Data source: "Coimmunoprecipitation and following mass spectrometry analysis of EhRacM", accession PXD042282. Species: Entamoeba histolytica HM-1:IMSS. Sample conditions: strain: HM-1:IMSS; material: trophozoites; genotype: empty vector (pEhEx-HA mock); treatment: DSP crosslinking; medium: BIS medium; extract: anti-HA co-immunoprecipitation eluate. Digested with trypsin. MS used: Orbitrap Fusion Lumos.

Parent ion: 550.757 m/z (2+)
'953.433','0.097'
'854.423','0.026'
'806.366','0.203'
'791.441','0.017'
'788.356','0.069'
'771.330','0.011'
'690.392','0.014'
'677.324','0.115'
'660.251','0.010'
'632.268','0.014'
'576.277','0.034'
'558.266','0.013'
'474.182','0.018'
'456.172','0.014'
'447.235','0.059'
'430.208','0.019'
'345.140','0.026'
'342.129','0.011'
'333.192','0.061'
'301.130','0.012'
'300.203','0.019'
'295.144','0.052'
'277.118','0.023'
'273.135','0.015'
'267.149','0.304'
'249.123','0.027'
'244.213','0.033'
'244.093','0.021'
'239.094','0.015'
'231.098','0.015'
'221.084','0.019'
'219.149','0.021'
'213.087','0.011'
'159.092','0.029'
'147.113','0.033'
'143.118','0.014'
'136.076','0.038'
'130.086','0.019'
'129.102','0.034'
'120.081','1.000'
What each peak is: 147.113: y1 +K, 333.192: y2 +W, 447.235: y3 +N, 576.277: y4 +E, 677.324: y5 +T, 806.366: y6 +E, 953.433: y7 +F, 295.144: b2 +FF, 129.102: y1-H2O, 130.086: y1-NH3, 430.208: y3-NH3, 558.266: y4-H2O, 788.356: y6-H2O, 267.149: a2, 213.087: internal-ET-H2O, 231.098: internal-ET, 244.093: internal-EN, 249.123: internal-FE-CO, 273.135: internal-NW-CO, 277.118: internal-FE, 301.130: internal-NW, 345.140: internal-TEN, 474.182: internal-ETEN, 120.081: Imm-F, 159.092: Imm-W
Proposed sequence: FFETENWK - 99%
Modified residues: none | Matched intensity: 89% | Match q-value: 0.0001 | Observed mass: 1099.499 Da | Residues whose order the peaks leave open: none